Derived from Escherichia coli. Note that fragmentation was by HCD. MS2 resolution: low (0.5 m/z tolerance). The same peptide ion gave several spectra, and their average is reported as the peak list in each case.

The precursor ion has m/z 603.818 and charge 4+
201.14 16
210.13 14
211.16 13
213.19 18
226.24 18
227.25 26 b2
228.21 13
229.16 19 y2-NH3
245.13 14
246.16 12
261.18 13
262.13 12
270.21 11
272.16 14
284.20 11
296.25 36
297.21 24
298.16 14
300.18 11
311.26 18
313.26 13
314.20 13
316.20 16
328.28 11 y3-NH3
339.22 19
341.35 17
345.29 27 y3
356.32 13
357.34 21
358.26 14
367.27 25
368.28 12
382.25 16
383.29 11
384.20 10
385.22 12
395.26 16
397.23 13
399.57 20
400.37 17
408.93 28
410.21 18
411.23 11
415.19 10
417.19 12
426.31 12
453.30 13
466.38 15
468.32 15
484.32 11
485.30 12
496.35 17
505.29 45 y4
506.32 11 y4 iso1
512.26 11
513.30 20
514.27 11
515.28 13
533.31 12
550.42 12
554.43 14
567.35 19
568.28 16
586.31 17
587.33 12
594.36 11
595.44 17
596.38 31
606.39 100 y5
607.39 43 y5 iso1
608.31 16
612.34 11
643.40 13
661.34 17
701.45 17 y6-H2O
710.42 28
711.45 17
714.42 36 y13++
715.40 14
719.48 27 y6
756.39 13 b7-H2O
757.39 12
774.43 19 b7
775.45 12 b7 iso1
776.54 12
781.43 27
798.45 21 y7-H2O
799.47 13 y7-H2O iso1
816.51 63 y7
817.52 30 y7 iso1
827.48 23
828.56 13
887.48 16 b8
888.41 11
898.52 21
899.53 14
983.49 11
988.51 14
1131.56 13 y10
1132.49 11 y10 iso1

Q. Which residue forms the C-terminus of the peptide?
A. R, arginine.

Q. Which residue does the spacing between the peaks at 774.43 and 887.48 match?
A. A residue mass of 113.08, that of leucine or isoleucine (L/I), matches the observed gap of 113.05.

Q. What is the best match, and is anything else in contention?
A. LLMEETGIPVVVAEDPLTC(cam)VAR
Confidence: very strong
Other contenders: n/a

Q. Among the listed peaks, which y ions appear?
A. y3, y4, y5, y6, y7, y10 and y13.

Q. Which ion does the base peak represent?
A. The ion observed at m/z 606.39 is y5. It represents the last 5 residues (TCVAR), charge 1+.